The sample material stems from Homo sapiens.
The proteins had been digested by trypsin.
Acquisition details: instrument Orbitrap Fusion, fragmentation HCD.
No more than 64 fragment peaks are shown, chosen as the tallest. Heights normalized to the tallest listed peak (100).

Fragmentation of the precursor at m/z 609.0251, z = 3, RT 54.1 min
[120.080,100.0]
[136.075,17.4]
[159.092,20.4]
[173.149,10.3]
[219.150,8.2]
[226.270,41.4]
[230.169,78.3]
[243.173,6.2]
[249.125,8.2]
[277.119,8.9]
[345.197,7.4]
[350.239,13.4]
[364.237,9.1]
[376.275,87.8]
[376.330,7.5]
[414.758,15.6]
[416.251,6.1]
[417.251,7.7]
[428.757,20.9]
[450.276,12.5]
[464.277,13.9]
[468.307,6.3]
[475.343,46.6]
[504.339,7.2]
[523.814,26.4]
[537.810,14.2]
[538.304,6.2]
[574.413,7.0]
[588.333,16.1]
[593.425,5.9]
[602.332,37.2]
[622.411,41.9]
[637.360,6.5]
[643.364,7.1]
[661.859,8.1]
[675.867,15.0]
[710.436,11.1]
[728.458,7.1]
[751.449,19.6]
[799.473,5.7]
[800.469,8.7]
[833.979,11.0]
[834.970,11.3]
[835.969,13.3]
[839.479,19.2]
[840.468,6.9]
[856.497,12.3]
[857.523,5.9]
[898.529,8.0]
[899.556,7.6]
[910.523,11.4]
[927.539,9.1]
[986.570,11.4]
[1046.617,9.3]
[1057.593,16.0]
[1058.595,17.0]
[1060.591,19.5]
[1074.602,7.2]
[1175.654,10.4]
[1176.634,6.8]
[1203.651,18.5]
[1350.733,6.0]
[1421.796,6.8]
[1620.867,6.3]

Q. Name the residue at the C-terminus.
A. The residue is lysine (K).

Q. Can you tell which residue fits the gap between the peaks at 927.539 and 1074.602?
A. A difference of 147.063 is observed; it matches phenylalanine (F), residue mass 147.068.

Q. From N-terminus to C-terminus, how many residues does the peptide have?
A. 11 residues in total.

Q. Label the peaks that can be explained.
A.
120.08: imm F
230.17: intact tag
243.17: b2^2+
249.13: FE-CO internal
277.12: FE internal
364.24: b4^2+
376.28: y1
428.76: b5^2+
464.28: b6^2+
468.31: b2-NH3
475.34: y2
537.81: b7^2+
602.33: b8^2+
622.41: y3
661.86: y9-H2O^2+
675.87: b9^2+
710.44: b4-NH3
751.45: y4
839.48: b5-NH3
856.50: b5
898.53: y5
899.56: a6
910.52: b6-NH3
927.54: b6
1046.62: a7
1057.59: b7-NH3
1058.60: b7-NH3 isotope
1074.60: b7
1175.65: a8
1203.65: b8
1350.73: b9

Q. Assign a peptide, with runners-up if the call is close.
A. (+229.16)-VRLEEAFEFVK(+229.16)
Probability: 99%

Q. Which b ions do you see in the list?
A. b2, b4, b5, b6, b7, b8 and b9.

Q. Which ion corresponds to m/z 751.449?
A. What appears at m/z 751.449 is y4, namely the last 4 residues (EFVK), charge 1+.

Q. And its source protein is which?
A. Dual specificity protein phosphatase 4 (DUSP4, Q13115), residues 301 to 311.